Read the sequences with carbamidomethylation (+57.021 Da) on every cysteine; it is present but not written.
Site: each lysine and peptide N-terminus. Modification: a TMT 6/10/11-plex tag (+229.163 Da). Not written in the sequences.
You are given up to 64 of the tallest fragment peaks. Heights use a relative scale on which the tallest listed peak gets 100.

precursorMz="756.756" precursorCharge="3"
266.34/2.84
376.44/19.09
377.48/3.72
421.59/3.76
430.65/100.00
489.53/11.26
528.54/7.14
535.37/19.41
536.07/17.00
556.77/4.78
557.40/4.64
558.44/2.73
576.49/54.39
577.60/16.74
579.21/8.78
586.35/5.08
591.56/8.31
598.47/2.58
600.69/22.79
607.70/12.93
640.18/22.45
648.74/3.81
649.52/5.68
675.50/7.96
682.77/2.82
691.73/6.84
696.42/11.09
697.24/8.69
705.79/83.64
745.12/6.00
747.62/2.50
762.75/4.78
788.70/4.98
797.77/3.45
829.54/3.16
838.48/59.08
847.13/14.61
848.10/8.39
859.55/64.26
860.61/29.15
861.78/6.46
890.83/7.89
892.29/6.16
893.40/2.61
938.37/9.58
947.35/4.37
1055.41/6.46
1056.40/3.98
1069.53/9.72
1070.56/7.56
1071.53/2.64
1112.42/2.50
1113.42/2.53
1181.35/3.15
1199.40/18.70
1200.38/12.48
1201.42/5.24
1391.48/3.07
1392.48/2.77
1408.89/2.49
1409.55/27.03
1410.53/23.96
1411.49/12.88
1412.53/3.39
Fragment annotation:
- y1 +K, 376.44
- y2 +L, 489.53
- y3 +S, 576.49
- y4 +V, 675.50
- y6 +PS, 859.55
- y6(2+), 430.65
- y8 +PI, 1069.53
- y8(2+), 535.37
- y9(2+) +S, 579.21
- y10(2+) +G, 607.70
- b6, 892.29
- b7 +Y, 1055.41
- b8 +G, 1112.42
- b8(2+), 556.77
- b9 +S, 1199.40
- b9(2+), 600.69
- b10(2+) +P, 648.74
- b11 +I, 1409.55
- b11(2+), 705.79
- b14(2+) +PSV, 847.13
- y10-H2O(2+), 598.47
- b9-H2O(2+), 591.56
- b11-H2O(2+), 696.42
- y1+i, 377.48
- y3+i, 577.60
- y6+i, 860.61
- b6+i, 893.40
- b7+i, 1056.40
- y8+i, 1070.56
- b9+i, 1200.38
- b11+i, 1410.53
Peptide: ASLEDFYGSPIPSVSLK (0.99)
Modified residues: only the fixed ones
Formula: C99[13C]8H168N20[15N]2O31
Matched intensity: 71%
Backbone bonds with an ion: 10 of 16
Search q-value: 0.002
Protein match: Adhesion G protein-coupled receptor E5 (Adgre5, Q9Z0M6)
Taxon: Mus musculus
Precursor neutral mass: 2267.246 Da
Order not fixed by the main ion series: A1-F6, P12-S13

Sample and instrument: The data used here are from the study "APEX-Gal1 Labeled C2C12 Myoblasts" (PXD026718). The sample is from Mus musculus. Protein digestion was performed with trypsin. Which instrument and fragmentation? Orbitrap Fusion and CID. The fragment scans are low resolution (about ±0.5 m/z).